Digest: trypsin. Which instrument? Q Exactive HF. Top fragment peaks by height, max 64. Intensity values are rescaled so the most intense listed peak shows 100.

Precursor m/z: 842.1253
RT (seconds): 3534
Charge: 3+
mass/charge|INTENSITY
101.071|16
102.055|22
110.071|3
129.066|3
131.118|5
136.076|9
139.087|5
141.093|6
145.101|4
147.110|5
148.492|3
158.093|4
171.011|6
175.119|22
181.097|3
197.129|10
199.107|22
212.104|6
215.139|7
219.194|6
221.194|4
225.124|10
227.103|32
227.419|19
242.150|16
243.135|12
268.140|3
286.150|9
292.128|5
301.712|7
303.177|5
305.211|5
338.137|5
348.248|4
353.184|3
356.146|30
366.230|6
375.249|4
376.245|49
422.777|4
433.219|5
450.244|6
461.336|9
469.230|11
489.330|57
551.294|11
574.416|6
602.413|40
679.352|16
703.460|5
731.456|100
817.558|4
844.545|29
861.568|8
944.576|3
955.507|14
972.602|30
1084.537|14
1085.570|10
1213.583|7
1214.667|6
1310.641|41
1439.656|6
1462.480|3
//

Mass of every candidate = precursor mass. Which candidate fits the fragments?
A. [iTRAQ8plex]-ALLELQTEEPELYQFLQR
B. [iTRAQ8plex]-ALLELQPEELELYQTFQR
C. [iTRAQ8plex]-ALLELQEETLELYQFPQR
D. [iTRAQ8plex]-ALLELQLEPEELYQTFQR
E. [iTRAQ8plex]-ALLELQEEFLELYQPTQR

D = [iTRAQ8plex]-ALLELQLEPEELYQTFQR. Matched b and y ions: 8 for A, 13 for B, 8 for C, 16 for D and 8 for E.

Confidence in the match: confident
Annotation: b4+ (731.456), b2+ (489.330), b1+ (376.245), y10+ (1310.641), b3+ (602.413), int EP (227.103), b6+ (972.602), int EPE (356.146), b5+ (844.545), y1+ (175.119), int EP-CO (199.107), imm(E) (102.055), imm(Q) (101.071), y5+ (679.352), int LQ (242.150), y8+ (1084.537), y7+ (955.507), int LE (243.135), y4+ (551.294), int LEPE (469.230), int LE-H2O (225.124), y2-NH3+ (286.150), imm(Y) (136.076), a2+ (461.336), y9+ (1213.583), int LE-CO (215.139), a3+ (574.416), y11+ (1439.656), y3+ (450.244), a4+ (703.460), int YQ (292.128), int EPE-H2O (338.137), intact tag (305.211), y2+ (303.177), y3-NH3+ (433.219), y1-NH3+ (158.093), a1+ (348.248)